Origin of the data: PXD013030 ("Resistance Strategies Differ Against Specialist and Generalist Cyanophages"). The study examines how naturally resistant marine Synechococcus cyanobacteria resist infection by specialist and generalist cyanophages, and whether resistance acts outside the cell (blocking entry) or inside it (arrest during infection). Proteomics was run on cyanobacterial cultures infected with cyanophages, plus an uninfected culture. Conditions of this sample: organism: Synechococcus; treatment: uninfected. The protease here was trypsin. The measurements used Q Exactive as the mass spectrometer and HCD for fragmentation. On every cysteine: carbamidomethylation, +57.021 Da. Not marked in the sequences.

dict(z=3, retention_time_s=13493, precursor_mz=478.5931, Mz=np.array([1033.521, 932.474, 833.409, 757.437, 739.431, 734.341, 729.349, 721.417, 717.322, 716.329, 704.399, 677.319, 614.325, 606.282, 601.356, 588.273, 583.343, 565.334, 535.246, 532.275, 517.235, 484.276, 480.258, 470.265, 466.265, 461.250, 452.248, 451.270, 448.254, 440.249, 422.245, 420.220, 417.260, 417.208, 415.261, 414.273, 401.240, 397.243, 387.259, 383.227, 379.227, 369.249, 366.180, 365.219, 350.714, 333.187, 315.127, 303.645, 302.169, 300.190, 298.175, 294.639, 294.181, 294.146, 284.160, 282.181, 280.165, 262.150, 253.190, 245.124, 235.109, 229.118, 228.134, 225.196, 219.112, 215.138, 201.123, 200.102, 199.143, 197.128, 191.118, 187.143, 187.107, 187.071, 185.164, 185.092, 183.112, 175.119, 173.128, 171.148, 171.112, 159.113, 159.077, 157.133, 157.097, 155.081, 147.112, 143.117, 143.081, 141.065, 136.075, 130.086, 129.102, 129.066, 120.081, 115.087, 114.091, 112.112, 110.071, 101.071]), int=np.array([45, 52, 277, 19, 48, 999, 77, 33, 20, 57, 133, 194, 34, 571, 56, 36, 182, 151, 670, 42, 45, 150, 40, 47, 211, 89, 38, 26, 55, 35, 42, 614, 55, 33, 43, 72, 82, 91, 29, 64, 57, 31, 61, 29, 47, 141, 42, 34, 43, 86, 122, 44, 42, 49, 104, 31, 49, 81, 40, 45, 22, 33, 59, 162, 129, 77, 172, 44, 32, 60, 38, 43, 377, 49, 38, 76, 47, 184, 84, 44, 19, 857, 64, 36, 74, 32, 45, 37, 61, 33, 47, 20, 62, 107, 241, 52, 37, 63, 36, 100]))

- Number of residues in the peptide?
  Length: 15 residues.

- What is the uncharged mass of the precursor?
  1432.757 Da, where the mass equals 3 times (m/z − 1.00728).

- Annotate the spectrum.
  y8 734.34
a2 159.11
y5 535.25
y4 420.22
y6 606.28
b2 187.11
y9 833.41
y7 677.32
y1 175.12
b6-H2O 583.34
internal-TV 201.12
b5-H2O 484.28
y3 333.19
internal-GA 129.07
internal-TTV-H2O 284.16
internal-GA-CO 101.07
b3 300.19
internal-TV-CO 173.13
b4 401.24
y2 262.15
internal-IT 215.14
internal-VG 157.10
internal-SA 159.08
b4-H2O 383.23
internal-VG-CO 129.10
internal-AA 143.08
internal-IT-H2O 197.13
internal-VGA 228.13
y8-H2O 716.33
b6 601.36
y10 932.47
internal-AA-CO 115.09
internal-AD 187.07
b8-H2O 739.43
internal-TV-H2O 183.11
y2-NH3 245.12
y11 1033.52
y5-H2O 517.24
y6-H2O^2 294.64
internal-VV-CO 171.15
internal-GAA 200.10
internal-IT-CO 187.14
internal-TTV 302.17
internal-GAAD 315.13
y6-H2O 588.27
y6^2 303.65
y9^2 417.21
internal-SA-H2O 141.07
internal-VV 199.14
b3-H2O 282.18
b8 757.44

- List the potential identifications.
  SVITTVVGAADSASR (firm, 99%)